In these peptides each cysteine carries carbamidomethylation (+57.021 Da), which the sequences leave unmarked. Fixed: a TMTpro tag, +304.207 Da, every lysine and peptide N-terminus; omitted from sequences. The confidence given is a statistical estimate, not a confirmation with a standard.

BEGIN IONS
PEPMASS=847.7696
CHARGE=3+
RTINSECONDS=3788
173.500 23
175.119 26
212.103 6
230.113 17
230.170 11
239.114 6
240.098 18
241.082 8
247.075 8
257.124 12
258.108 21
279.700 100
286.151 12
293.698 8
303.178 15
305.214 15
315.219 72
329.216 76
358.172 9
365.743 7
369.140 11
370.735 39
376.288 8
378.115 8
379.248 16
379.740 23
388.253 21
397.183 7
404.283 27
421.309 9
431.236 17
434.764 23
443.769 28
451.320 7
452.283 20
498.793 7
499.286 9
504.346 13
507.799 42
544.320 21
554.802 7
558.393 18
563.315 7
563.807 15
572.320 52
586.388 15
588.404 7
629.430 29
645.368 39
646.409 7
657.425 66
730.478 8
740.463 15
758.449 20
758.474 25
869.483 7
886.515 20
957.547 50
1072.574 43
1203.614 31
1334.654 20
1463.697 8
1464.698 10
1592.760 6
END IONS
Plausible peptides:
#1 VM[Oxidation]VATQQEMMDAQLTLQQR, 0.90
Mods: oxidation on M2; Theoretical neutral mass: 2540.2722 Da; Mass error: +5.8 ppm; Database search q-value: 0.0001; Source protein: NADH dehydrogenase [ubiquinone] 1 beta subcomplex subunit 7 (Ndufb7, D3ZLT1); Protein positions: 38-56; Species: Rattus norvegicus; Neutral mass: 2540.287 Da
What each peak is: 657.425 -> b4-CH4SO, 957.547 -> y8, 1072.574 -> y9, 645.368 -> y5, 1203.614 -> y10, 404.283 -> b1, 175.119 -> y1, 758.474 -> b5-CH4SO, 544.320 -> y4, 758.449 -> y6, 1334.654 -> y11, 886.515 -> y7, 431.236 -> y3, 305.214 -> cleaved tag, 586.388 -> b3-CH4SO, 303.178 -> y2, 286.151 -> y2-NH3, 1464.698 -> y12 isotope, 358.172 -> TQQ internal, 376.288 -> a1, 1463.697 -> y12, 378.115 -> MMD internal, 869.483 -> y7-NH3

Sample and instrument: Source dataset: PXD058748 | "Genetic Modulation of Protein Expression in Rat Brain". Sampled organism(s): Rattus norvegicus. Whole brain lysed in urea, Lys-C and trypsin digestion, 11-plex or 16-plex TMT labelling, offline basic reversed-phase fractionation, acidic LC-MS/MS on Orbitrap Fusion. Sample details: material: whole brain. The digest was prepared with trypsin. Measured on Orbitrap Fusion (HCD).